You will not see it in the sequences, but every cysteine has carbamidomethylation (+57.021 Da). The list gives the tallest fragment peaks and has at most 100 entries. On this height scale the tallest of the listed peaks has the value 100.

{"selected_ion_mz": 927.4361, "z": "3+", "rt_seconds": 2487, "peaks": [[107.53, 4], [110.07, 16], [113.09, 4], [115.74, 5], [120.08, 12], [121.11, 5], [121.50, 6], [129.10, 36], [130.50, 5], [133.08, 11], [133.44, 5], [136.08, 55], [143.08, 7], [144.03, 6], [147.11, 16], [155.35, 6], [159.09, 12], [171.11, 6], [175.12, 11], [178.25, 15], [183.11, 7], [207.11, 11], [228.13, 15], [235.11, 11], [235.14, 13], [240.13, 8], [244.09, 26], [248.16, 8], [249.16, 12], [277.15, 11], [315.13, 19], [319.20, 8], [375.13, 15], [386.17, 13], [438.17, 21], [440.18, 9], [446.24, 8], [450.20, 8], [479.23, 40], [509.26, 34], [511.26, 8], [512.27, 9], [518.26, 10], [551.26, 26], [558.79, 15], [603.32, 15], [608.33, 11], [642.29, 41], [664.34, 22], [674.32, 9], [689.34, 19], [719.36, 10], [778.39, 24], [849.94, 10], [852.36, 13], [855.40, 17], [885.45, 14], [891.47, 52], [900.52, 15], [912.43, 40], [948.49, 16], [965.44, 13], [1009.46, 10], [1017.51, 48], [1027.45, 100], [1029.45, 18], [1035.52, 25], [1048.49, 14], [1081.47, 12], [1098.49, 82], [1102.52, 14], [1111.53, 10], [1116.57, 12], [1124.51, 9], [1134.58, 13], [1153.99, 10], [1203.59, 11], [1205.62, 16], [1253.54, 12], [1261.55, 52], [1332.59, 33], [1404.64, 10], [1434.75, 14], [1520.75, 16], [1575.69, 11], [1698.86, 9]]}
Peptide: NEGHIINIGSVAGDAAYAN(+0.98)GNVYCATK
P(correct): 99%
Mods: deamidation on N19
Elemental formula: C118H182N34O42S
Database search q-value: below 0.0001
Observed mass: 2779.286 Da
Assignments: 110.07 is imm H; 129.10 is y1-H2O; 136.08 is imm Y; 143.08 is internal AA; 147.11 is y1; 171.11 is internal IG; 207.11 is internal AY-CO; 228.13 is internal IN; 235.11 is internal AY; 244.09 is b2; 248.16 is y2; 315.13 is internal AGDA; 319.20 is y3; 386.17 is internal N(+0.98)GNV; 438.17 is b4; 446.24 is b8(2+); 479.23 is y4; 509.26 is b10-H2O(2+); 518.26 is b10(2+); 551.26 is b5; 558.79 is b11-H2O(2+); 603.32 is b12(2+); 642.29 is y5; 664.34 is b6; 689.34 is b14(2+); 778.39 is b7; 855.40 is y7; 891.47 is b8; 912.43 is y8; 948.49 is b9; 1017.51 is b10-H2O; 1027.45 is y9; 1035.52 is b10; 1081.47 is y10-NH3; 1098.49 is y10; 1116.57 is b11-H2O; 1205.62 is b12; 1261.55 is y11; 1332.59 is y12; 1575.69 is y15

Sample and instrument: This sample is of Prevotella intermedia ATCC 25611 = DSM 20706 origin. Experimental condition: strain: ATCC 25611. Protein cleavage by trypsin. Recorded on Orbitrap Fusion Lumos.